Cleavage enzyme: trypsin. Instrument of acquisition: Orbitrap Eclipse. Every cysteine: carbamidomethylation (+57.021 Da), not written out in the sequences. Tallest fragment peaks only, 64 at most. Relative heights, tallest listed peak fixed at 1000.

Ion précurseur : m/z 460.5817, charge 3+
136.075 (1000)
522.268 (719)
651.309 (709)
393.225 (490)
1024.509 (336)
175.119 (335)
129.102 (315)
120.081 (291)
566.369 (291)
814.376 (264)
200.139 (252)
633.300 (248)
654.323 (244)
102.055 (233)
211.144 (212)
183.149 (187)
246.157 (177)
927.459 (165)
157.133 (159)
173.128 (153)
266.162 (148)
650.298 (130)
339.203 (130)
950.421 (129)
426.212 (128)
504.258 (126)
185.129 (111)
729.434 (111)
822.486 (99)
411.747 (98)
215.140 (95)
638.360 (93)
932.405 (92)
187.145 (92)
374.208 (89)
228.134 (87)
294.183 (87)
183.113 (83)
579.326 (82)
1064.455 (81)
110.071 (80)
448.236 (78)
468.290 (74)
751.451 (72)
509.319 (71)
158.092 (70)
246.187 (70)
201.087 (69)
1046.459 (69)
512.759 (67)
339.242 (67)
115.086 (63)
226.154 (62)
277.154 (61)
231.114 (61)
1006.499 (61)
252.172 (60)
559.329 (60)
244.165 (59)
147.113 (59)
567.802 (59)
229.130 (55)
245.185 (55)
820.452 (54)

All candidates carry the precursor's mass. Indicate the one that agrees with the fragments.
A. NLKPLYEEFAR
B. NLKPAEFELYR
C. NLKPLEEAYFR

A = NLKPLYEEFAR. Matched b and y ion counts: 13 for A, 5 for B and 7 for C.

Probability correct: 99%
Peak labels: Imm-E (102.055); Imm-F (120.081); Imm-Y (136.075); y_1-17 (158.092); y_1 (175.119); int. PL-28 (183.149); a_2 (200.139); int. PL (211.144); int. KP (226.154); b_2 (228.134); y_2-17 (229.130); y_2 (246.157); int. LY (277.154); b_3-17 (339.203); int. LKP (339.242); int. PLY (374.208); y_3 (393.225); y_4-18 (504.258); y_8^2+ (512.759); y_4 (522.268); b_5 (566.369); b_9^2+ (567.802); y_5-18 (633.300); y_5 (651.309); b_6 (729.434); y_6 (814.376); y_7 (927.459); y_8-18 (1006.499); y_8 (1024.509)